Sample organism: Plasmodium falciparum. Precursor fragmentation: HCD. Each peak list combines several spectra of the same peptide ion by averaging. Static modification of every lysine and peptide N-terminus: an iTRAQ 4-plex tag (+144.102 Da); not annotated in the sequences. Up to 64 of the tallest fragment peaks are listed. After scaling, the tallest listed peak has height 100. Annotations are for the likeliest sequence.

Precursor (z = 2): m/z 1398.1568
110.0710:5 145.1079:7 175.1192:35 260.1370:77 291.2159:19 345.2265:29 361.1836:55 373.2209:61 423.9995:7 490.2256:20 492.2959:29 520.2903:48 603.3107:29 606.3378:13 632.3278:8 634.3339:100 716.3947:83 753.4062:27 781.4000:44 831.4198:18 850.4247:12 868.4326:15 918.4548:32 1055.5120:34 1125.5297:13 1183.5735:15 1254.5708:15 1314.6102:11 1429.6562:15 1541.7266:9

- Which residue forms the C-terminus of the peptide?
  R = arginine.

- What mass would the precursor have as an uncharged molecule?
  A neutral mass of 2794.299 Da follows from (m/z − 1.00728) × 2.

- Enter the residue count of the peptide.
  22 residues.

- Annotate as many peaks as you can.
  110.0710 [imm(H)], 145.1079 [whole tag], 175.1192 [y1], 260.1370 [b1], 345.2265 [a2], 361.1836 [y3], 373.2209 [b2], 490.2256 [y4], 492.2959 [a3], 520.2903 [b3], 603.3107 [y5], 606.3378 [a4], 634.3339 [b4], 716.3947 [y6], 753.4062 [a5], 781.4000 [b5], 831.4198 [y7], 850.4247 [b6-H2O], 868.4326 [b6], 918.4548 [y8], 1055.5120 [y9], 1125.5297 [b8], 1183.5735 [y10], 1254.5708 [b9], 1314.6102 [y11], 1541.7266 [y13]

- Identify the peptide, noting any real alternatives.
  DIFNFSEQEINMQHSDILEGER (confidence 99%)

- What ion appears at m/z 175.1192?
  Ion y1 is the peak at m/z 175.1192: the last residue (R), charge 1+.

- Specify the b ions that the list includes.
  b1, b2, b3, b4, b5, b6, b8 and b9.